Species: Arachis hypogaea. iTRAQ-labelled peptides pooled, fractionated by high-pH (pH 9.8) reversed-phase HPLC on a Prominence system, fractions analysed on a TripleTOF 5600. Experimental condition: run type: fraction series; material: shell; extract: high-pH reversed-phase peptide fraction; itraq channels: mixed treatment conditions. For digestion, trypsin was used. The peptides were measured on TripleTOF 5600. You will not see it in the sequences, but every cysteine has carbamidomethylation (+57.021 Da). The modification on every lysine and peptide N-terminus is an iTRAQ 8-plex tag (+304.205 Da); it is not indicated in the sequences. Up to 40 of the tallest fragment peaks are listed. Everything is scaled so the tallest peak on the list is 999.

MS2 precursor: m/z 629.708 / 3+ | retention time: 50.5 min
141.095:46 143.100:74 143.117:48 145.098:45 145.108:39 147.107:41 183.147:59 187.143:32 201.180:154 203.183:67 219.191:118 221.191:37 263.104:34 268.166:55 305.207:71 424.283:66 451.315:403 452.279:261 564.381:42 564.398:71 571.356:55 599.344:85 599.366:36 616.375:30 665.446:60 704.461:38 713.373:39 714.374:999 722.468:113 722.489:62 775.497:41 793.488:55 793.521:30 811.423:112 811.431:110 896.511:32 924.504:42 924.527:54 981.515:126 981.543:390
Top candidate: FFDPLGLAGTIK
Assignment confidence: high, 99%
Chemical formula: C76[13C]14H143N19[15N]2O22; Explained intensity: 66%; Cleavages seen: 10 of 11; Precursor neutral mass: 1886.102 Da; Residues the ladder does not order: L7-A8
Marked peaks: 451.315 is y1; 564.398 is y2; 665.446 is y3; 722.468 is y4; 452.279 is b1; 599.344 is b2; 714.374 is b3; 811.431 is b4; 924.504 is b5; 981.543 is b6; 704.461 is y4-H2O; 775.497 is y5-H2O; 424.283 is a1; 571.356 is a2; 896.511 is a5; 268.166 is int. PLG